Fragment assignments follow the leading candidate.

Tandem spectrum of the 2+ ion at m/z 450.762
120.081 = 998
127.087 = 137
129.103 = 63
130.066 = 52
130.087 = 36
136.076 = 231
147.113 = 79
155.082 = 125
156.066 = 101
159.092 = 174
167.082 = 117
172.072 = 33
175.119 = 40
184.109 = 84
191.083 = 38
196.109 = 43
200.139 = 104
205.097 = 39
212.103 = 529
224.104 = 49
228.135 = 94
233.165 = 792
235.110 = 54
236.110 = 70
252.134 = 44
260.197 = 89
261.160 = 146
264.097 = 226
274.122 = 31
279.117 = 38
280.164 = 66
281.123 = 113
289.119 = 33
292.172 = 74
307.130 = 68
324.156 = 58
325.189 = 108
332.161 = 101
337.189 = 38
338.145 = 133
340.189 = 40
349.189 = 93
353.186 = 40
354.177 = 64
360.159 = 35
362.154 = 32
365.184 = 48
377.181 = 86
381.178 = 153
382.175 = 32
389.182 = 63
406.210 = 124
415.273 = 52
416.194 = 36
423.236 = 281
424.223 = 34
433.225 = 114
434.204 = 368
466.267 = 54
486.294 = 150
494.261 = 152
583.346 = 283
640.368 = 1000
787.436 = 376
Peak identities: {"120.081": "imm(F)", "127.087": "internal-GP-28", "129.103": "y1-18", "130.087": "y1-17", "147.113": "y1", "155.082": "internal-GP", "205.097": "internal-FG", "233.165": "a2", "252.134": "internal-GPP", "260.197": "y2", "261.160": "b2", "324.156": "internal-PPE", "340.189": "internal-PEL", "381.178": "internal-GPPE", "486.294": "y4", "583.346": "y5", "640.368": "y6", "787.436": "y7"}
Best match: LFGPPELK
Confidence: 99%
Calculated mass: 899.5117 Da | Matched intensity: 50% | Backbone bonds with an ion: 6 of 7 | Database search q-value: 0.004 | From protein: Glutathione reductase (AO090005001092, Q2UQV0) | Location: 341-348 | Protein's organism: Aspergillus oryzae | Precursor neutral mass: 899.509 Da

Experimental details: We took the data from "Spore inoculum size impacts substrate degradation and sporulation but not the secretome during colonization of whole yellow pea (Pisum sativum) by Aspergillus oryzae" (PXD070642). Species listed for the study: Lathyrus oleraceus and Aspergillus oryzae RIB40. Sample conditions: material: aqueous extract of colonized pea; time: 7 days; medium: whole yellow pea (solid-state fermentation). Enzyme: trypsin. The experiment used Orbitrap Exploris 480 as its mass spectrometer.